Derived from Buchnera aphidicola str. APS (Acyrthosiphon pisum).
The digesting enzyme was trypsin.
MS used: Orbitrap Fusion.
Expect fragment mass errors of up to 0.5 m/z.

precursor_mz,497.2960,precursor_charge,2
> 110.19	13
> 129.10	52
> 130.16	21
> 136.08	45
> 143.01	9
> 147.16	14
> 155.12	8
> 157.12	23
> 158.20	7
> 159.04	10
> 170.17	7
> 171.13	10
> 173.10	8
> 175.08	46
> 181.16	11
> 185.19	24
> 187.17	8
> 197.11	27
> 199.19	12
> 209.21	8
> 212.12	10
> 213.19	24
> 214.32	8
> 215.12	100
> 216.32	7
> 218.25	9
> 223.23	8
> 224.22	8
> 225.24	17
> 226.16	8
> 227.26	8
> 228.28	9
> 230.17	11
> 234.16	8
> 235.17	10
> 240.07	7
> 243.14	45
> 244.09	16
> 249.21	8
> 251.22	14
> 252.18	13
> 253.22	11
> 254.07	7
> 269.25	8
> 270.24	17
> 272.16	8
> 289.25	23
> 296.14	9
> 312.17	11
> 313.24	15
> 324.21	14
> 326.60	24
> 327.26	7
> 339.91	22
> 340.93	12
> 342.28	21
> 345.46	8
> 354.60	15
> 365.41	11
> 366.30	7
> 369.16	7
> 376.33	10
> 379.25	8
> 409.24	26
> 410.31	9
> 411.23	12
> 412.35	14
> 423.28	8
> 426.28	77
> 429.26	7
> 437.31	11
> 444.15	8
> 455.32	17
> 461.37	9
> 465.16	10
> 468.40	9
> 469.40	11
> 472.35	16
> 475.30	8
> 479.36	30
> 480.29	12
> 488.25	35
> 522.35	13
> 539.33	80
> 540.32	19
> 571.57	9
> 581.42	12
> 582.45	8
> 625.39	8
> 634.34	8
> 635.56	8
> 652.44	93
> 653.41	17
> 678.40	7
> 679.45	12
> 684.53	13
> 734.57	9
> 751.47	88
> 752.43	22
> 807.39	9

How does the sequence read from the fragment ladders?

Precursor m/z 497.2960, charge 2+, neutral mass 992.577 Da.

y-ion series, C-terminus onward, starting at 19.018 (water plus a proton):
y1 175.08: +156.06 = R
y2 289.25: +114.17 = N
y3 426.28: +137.03 = H
y4 539.33: +113.05 = L/I
y5 652.44: +113.11 = L/I
y6 751.47: +99.03 = V
Difference between MH+ and the last y ion: 242.11 = a gap that fits E + L/I, or K/Q + N (order open)

For the b series, read from the N-terminus and start from a proton (1.007):
b2 243.14: +242.13 = a gap that fits E + L/I, or K/Q + N (order open)
b3 342.28: +99.14 = V
b4 455.32: +113.04 = L/I

These singly charged ions give only part of the sequence: {242.13}VLLHNR. Any L could be I.

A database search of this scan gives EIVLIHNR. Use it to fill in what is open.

EI accounts for the 242.13 gap (calc. 242.127).
Its calculated mass is 992.577 Da, and the precursor gives 992.577.

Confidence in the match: 0.99
Fragment annotation: y1 (175.08) | y2 (289.25) | y3 (426.28) | y4 (539.33) | y5 (652.44) | y6 (751.47) | b2 (243.14) | b3 (342.28) | b4 (455.32) | y1-H2O (157.12) | y2-NH3 (272.16) | y3-NH3 (409.24) | y4-NH3 (522.35) | b2-H2O (225.24) | b3-H2O (324.21) | b4-H2O (437.31) | a2 (215.12) | prec-H2O++ (488.25) | imm. H (110.19) | y3-NH3 isotope (410.31) | y4 isotope (540.32) | y5 isotope (653.41) | y6 isotope (752.43)